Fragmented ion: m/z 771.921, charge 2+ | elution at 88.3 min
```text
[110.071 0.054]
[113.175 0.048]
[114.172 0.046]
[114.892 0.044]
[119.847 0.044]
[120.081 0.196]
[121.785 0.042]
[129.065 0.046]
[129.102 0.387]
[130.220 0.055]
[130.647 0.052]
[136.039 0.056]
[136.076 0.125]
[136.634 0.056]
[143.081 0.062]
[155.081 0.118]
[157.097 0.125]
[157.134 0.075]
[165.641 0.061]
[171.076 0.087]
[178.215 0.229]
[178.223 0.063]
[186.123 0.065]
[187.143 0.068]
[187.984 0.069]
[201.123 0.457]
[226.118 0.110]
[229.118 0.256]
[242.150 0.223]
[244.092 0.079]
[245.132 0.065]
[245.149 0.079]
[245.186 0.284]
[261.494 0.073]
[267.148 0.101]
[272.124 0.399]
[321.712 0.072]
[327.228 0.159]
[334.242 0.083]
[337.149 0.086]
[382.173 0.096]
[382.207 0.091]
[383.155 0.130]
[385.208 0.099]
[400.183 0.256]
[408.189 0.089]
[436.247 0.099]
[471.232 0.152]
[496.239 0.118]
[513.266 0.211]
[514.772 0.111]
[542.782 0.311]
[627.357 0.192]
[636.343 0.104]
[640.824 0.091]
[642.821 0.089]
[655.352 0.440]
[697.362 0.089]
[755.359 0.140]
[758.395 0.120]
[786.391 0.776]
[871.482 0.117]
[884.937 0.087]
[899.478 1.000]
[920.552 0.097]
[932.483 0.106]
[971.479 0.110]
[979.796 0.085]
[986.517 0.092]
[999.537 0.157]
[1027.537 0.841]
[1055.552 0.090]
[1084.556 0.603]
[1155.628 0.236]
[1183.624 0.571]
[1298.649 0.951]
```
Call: GADARALMLQGVDLL, probability 99%
Mods: none; Formula: C66H115N19O21S; Calculated mass: 1541.8236 Da; Explained intensity: 68%; Species: Homo sapiens; Measured neutral mass: 1541.827 Da; Residues whose order the peaks leave open: G1-A2, A4-R5, A6-L7
Fragment annotation: 245.186 = y2 +LL | 129.065 = b2 +GA | 244.092 = b3 +D | 471.232 = b5 +AR | 655.352 = b7 +AL | 786.391 = b8 +M | 899.478 = b9 +L | 1027.537 = b10 +Q | 1084.556 = b11 +G | 542.782 = b11²⁺ | 1183.624 = b12 +V | 1298.649 = b13 +D | 640.824 = b13-H2O²⁺ | 697.362 = b14-H2O²⁺ | 627.357 = a7 | 758.395 = a8 | 871.482 = a9 | 999.537 = a10 | 1155.628 = a12 | 129.102 = GV-CO internal | 157.097 = GV internal | 201.123 = DL-CO internal | 229.118 = DL internal | 242.150 = LQ internal | 245.132 = LM internal | 272.124 = GVD internal | 385.208 = GVDL internal | 400.183 = QGVD internal

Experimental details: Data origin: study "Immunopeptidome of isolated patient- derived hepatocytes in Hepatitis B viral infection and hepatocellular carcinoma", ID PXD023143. Species: Homo sapiens. The sample: extract: HLA-I bound peptides (immunoprecipitation). No protease was used to prepare these peptides. Acquisition details: instrument Orbitrap Fusion Lumos, fragmentation HCD.